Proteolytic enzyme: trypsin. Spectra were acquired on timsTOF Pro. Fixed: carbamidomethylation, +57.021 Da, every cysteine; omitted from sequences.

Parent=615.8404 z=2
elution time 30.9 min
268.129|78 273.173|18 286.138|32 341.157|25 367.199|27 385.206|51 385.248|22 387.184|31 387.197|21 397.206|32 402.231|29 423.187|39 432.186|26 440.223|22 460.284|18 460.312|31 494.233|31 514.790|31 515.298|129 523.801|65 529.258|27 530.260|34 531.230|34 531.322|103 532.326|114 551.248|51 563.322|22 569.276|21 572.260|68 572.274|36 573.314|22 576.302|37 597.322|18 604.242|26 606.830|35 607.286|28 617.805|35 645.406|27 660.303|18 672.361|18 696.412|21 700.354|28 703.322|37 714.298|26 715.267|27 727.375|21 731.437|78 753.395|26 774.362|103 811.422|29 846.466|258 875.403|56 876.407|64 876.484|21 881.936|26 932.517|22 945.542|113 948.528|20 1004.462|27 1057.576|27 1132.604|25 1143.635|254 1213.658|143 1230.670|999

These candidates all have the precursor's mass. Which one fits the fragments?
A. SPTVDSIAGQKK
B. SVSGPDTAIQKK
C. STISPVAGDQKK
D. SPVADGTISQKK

Option A, SPTVDSIAGQKK. Totals of matched b and y ions: 10 for A, 2 for B, 1 for C and 3 for D.

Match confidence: very high
Assignments: 1230.670: p, 846.466: y8, 1143.635: y11, 945.542: y9, 531.322: y5, 731.437: y7, 268.129: b3-H2O, 523.801: y10 2+, 385.206: b4, 606.830: p-H2O 2+, 286.138: b3, 387.184: internal DSIA, 514.790: y10-H2O 2+, 700.354: b7, 367.199: b4-H2O, 563.322: y11-H2O 2+, 460.284: y4